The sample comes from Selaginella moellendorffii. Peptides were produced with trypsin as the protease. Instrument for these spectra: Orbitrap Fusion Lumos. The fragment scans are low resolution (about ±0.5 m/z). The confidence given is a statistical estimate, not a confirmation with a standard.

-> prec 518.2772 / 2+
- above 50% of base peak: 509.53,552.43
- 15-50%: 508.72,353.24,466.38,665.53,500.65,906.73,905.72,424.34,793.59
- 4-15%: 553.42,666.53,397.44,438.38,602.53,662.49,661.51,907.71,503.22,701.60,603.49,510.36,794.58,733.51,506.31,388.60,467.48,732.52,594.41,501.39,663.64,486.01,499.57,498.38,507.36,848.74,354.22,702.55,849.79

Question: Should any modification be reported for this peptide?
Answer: No reportable modification.

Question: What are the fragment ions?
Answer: 353.24 is b(3)-H2O, 397.44 is y(6)^2, 424.34 is y(3), 466.38 is b(4)-H2O, 509.53 is prec-H2O^2, 552.43 is y(4), 553.42 is y(4) iso1, 594.41 is b(5)-H2O, 665.53 is y(5), 666.53 is y(5) iso1, 793.59 is y(6), 794.58 is y(6) iso1, 906.73 is y(7), 907.71 is y(7) iso1

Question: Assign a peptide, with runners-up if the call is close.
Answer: EIQIQNYK (99%)